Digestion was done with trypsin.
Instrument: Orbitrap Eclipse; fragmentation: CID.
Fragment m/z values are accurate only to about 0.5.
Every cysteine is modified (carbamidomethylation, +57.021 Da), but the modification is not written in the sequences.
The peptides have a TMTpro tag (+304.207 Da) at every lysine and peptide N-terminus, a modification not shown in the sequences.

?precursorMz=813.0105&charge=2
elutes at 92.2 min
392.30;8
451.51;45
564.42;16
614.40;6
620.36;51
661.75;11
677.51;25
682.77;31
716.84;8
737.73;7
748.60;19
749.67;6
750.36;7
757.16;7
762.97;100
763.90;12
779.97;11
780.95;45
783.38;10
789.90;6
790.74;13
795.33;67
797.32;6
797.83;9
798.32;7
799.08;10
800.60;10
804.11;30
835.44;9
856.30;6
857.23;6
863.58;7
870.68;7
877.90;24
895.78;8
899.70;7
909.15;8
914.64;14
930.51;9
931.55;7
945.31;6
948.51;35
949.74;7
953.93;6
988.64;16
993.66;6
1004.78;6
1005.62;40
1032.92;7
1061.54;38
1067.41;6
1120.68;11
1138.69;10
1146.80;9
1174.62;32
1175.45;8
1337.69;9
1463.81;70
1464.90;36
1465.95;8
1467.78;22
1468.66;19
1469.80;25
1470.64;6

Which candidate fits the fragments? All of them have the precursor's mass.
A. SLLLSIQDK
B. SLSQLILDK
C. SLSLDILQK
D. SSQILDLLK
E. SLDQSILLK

Option E, SLDQSILLK. The matched b and y ions number 5 for A, 4 for B, 4 for C, 8 for D and 14 for E.

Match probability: 0.99
Fragment annotation:
m/z 451.51: y1
m/z 564.42: y2
m/z 677.51: y3
m/z 790.74: y4
m/z 1005.62: y6
m/z 1120.68: y7
m/z 392.30: b1
m/z 620.36: b3
m/z 748.60: b4
m/z 835.44: b5
m/z 948.51: b6
m/z 1061.54: b7
m/z 1174.62: b8
m/z 988.64: y6-NH3
m/z 930.51: b6-H2O
m/z 1146.80: a8
m/z 804.11: p-H2O 2+
m/z 749.67: b4 isotope
m/z 1175.45: b8 isotope